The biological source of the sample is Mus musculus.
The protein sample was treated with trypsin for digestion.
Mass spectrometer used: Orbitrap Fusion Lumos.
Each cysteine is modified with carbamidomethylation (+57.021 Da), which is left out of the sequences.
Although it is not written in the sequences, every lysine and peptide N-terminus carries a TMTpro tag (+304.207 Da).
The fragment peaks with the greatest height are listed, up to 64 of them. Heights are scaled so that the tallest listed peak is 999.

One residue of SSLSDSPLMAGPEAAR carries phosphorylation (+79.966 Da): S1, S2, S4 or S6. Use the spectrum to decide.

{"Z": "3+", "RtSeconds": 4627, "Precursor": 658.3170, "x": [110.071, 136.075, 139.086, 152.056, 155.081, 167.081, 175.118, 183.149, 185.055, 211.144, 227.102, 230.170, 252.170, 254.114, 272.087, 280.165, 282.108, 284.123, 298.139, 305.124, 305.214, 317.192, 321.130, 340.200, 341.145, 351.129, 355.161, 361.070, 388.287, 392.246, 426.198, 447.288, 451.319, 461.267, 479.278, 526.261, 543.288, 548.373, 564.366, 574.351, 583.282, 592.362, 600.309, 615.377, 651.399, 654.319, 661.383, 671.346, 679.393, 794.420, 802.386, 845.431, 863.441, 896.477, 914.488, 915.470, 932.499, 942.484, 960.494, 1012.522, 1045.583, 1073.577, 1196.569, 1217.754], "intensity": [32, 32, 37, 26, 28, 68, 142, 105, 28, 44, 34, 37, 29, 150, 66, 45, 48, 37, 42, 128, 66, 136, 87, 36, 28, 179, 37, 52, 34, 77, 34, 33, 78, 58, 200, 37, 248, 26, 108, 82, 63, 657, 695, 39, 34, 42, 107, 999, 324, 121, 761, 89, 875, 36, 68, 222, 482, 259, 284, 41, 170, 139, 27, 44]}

The modification resides on S6; written in full, SSLSDS[Phospho]PLMAGPEAAR. The modification must be on S6, not on S4, to fit b4 at 679.393 and b5 at 794.420. b2 at 479.278, b3 at 592.362 and b4 at 679.393: consistent with S6, not with S2. Agreement with b2 at 479.278, b3 at 592.362 and b4 at 679.393 is found for S6 but not for S1.

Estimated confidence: very high
Fragment matches:
ion	m/z
y1	175.12
y3	317.19
y5	543.29
y6	600.31
y7	671.35
y8	802.39
y9	915.47
y10	1012.52
b1	392.25
b2	479.28
b3	592.36
b4	679.39
b5	794.42
y5-NH3	526.26
y6-NH3	583.28
y7-NH3	654.32
y12-H3PO4	1196.57
b2-H2O	461.27
b3-H2O	574.35
b4-H2O	661.38
b6-H3PO4	863.44
b7-H3PO4	960.49
b8-H3PO4	1073.58
a3	564.37
a4	651.40
internal GP	155.08
internal PL-CO	183.15
internal PL	211.14
internal PE	227.10
internal GPE	284.12
internal PEA	298.14
internal AGPE	355.16
whole tag	305.21